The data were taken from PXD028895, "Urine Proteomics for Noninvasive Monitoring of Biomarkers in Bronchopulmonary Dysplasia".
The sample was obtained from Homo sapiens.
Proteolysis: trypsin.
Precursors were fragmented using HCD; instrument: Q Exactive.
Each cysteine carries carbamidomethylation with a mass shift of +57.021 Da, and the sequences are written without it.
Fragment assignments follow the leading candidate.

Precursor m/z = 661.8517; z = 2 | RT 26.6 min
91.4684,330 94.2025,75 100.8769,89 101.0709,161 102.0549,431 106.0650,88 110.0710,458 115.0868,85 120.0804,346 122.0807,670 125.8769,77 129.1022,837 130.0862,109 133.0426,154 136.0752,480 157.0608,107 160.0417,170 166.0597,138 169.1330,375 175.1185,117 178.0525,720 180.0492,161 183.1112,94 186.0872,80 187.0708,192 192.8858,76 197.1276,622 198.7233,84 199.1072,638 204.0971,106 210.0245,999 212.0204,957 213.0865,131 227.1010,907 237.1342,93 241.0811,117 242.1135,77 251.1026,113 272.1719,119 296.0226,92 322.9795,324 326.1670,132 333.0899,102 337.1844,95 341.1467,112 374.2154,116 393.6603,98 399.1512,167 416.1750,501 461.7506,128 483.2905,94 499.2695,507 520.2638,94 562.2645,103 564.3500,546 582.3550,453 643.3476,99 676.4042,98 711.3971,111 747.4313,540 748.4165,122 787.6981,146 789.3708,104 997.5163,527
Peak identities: 204.0971 y2; 416.1750 y4; 643.3476 y6; 997.5163 y10; 499.2695 y10^2; 197.1276 b2; 326.1670 b3; 186.0872 y2-18; 187.0708 y2-17; 399.1512 y4-17; 169.1330 a2; 101.0709 imm(Q); 102.0549 imm(E)
Proposed peptide: VPEPGSIKVPDQG (confidence 0.65)
Neutral mass: 1321.689 Da